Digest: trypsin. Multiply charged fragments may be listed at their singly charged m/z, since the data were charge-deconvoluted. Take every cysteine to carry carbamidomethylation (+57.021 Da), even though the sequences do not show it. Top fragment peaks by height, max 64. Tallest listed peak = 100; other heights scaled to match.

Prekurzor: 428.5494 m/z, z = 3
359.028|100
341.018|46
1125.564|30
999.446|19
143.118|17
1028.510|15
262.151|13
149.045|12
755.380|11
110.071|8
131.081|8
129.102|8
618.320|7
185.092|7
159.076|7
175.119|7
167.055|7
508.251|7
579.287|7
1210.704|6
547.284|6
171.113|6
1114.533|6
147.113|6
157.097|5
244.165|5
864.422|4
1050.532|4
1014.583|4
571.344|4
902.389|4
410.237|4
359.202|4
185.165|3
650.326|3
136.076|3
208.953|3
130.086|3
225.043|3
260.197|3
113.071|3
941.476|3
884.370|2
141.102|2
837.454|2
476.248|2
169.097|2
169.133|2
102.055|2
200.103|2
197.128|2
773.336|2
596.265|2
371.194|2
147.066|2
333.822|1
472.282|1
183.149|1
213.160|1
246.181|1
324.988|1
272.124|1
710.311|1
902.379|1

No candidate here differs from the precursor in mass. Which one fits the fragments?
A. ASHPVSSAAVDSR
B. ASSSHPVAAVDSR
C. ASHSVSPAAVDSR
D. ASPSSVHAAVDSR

(D)

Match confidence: firm
Ion assignments:
- 175.119: y1+
- 262.151: y2+
- 476.248: y4+
- 547.284: y5+
- 618.320: y6+
- 755.380: y7+
- 941.476: y9+
- 1028.510: y10+
- 1125.564: y11+
- 159.076: b2+
- 131.081: a2+
- 272.124: int(SPS)
- 371.194: int(PSSV)
- 508.251: int(PSSVH)
- 579.287: int(PSSVHA)
- 110.071: imm. H